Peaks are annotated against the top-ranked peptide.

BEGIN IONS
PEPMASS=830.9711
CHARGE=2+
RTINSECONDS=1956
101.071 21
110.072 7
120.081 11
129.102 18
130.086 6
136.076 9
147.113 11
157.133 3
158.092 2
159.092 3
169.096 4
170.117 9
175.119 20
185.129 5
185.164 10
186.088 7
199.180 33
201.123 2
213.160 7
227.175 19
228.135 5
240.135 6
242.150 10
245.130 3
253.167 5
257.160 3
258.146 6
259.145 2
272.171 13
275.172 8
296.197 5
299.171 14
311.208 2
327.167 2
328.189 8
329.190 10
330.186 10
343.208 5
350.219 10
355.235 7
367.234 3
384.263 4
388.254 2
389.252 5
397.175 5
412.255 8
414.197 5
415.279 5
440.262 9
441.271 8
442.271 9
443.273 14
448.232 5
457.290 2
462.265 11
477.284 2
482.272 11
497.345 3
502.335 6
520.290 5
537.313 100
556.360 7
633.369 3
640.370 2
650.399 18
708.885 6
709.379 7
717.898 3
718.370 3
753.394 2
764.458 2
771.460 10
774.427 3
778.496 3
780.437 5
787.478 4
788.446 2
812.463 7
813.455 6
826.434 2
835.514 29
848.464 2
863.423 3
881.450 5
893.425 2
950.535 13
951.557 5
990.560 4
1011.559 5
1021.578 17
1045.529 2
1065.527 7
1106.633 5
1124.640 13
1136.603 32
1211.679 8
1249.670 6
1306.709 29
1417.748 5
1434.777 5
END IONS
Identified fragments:
y1 +R 175.119
y2 +P 272.171
y3 +A 343.208
y4 +P 440.262
y5 +P 537.313
y6 +L 650.399
y7 +K 778.496
y8 +G 835.514
y9 +D 950.535
y10 +A 1021.578
y11 +D 1136.603
y13 +GL 1306.709
y14 +Q 1434.777
y15++ +L 774.427
b2 +LL 227.175
b3 +Q 355.235
b4 +G 412.255
b6 +LD 640.370
b8 +AD 826.434
b11 +GKL 1124.640
y1-NH3 158.092
y5-NH3 520.290
y6-NH3 633.369
y14-NH3 1417.748
y14-H2O++ 708.885
y14-NH3++ 709.379
a2 199.180
a4 384.263
int(PA) 169.096
int(QG) 186.088
int(LQ) 242.150
int(LQG) 299.171
int(QGLD) 414.197
immonium Q 101.071
Suggested sequence: LLQGLDADGKLPPAPR (confidence 99%)
Modifications: none | Error: -1.9 ppm | Intensity explained: 55% | Cleavages seen: 15 of 15 | Measured neutral mass: 1659.928 Da | Residues whose order the peaks leave open: none

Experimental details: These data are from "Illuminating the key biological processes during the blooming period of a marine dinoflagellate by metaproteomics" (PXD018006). Sample species: Prorocentrum donghaiense. Sample details: material: cells (field phytoplankton); setting: coastal sea, dinoflagellate bloom area; extract: tryptic peptides, high-pH reversed-phase fraction. Proteolysis: trypsin. MS instrument: Q Exactive HF | fragmentation: HCD.